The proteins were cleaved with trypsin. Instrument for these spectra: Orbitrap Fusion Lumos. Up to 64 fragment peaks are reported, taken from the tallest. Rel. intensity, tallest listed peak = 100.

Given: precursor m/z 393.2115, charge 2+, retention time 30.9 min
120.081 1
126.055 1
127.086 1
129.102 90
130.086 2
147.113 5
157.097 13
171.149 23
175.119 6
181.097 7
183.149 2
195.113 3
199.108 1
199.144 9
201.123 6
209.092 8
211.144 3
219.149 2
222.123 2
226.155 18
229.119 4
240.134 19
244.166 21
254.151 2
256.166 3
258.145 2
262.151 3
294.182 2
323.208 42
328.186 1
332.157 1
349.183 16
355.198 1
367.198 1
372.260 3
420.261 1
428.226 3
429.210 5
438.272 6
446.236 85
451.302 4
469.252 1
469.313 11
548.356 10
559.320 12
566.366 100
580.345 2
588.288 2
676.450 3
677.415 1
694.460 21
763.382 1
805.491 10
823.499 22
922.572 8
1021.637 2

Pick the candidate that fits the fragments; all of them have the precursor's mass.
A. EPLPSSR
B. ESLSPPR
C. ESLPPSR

Answer: A

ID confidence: 0.99
Peaks accounted for: 446.236 is y4 | 349.183 is y3 | 559.320 is y5 | 209.092 is b2-H2O | 175.119 is y1 | 429.210 is y4-NH3 | 428.226 is y4-H2O | 262.151 is y2 | 199.108 is a2 | 332.157 is y3-NH3
Looks chimeric with: GVVVEKPPKPK (3+, m/z 393.25): 147.113 is y1 | 157.097 is b2 | 244.166 is y2 | 256.166 is b3 | 372.260 is y3 | 469.313 is y4 | 566.366 is y5 | 694.460 is y6 | 823.499 is y7 | 922.572 is y8 | 1021.637 is y9